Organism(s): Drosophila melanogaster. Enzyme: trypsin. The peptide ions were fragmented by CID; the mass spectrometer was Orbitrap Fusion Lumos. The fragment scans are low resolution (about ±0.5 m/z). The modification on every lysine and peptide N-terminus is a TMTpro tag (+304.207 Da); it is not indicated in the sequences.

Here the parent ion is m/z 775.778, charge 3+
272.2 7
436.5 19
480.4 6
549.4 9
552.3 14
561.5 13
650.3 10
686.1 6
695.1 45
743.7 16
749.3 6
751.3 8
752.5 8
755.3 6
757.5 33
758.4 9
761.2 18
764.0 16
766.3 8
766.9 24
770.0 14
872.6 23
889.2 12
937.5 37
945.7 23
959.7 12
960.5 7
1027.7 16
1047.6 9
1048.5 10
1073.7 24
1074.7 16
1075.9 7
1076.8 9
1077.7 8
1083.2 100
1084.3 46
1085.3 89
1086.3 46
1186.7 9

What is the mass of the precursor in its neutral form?
Mass (neutral) 2324.312 Da, computed as (m/z − 1.00728) × 3.

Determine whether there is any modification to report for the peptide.
Nope.

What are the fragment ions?
y2 +PR 272.2; y5 +PAK 872.6; y6 +S 959.7; y6^2 480.4; y7 +N 1073.7; y8 +L 1186.7; y10^2 +TT 695.1; y11^2 +D 752.5; y14^2 +TTA 889.2; y15^2 +L 945.7; b2 +ML 549.4; b3 +T 650.3; b6 +TAD 937.5; b14^2 1027.7; y4-H2O 757.5; y10-H2O^2 686.1; y11-H2O^2 743.7; b8-H2O^2 561.5; b12-H2O^2 766.9; p-H2O^3 770.0; y4-H2O iso1 758.4; y6 iso1 960.5; y7 iso1 1074.7

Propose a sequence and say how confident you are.
MLTTADTTLNSPAKPR (99%)

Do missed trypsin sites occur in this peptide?
It has none.